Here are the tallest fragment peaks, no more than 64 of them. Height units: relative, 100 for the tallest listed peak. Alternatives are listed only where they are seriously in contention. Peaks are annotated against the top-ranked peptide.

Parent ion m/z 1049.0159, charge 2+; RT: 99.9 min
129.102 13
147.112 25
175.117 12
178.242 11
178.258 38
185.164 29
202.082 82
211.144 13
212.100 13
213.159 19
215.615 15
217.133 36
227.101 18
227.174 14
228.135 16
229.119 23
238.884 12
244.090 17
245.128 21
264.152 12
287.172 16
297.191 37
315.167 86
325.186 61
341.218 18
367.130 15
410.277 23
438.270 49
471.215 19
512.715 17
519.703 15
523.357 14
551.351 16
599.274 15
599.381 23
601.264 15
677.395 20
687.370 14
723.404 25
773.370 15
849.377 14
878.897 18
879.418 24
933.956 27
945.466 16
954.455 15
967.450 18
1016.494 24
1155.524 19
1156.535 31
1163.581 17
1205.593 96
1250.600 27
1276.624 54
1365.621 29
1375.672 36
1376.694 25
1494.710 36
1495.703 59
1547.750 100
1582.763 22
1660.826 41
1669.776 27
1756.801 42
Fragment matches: 147.11: y1 +K; 687.37: y6; 945.47: y8 +EE; 1016.49: y9 +A; 1163.58: y10 +F; 1250.60: y11 +S; 1365.62: y12 +D; 1756.80: y15 +PFF; 878.90: y15^2+; 213.16: b2 +IV; 341.22: b3 +Q; 438.27: b4 +P; 129.10: y1-H2O; 1494.71: y13-H2O; 185.16: a2; 410.28: a4; 325.19: internal VQP; 1495.70: y13-H2O isotope
Call: IVQPFFDSFAEEQNANIK (0.99)
Calculated monoisotopic mass: 2096.0215 Da; Precursor mass error: -2.0 ppm; Intensity explained: 29%; Precursor neutral mass: 2096.017 Da; Order not shown by the fragments: I1-V2, Q13-I17

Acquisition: Experimental condition: organism: Saccharomyces cerevisiae. Proteolysis was carried out with trypsin. Fragmentation: HCD.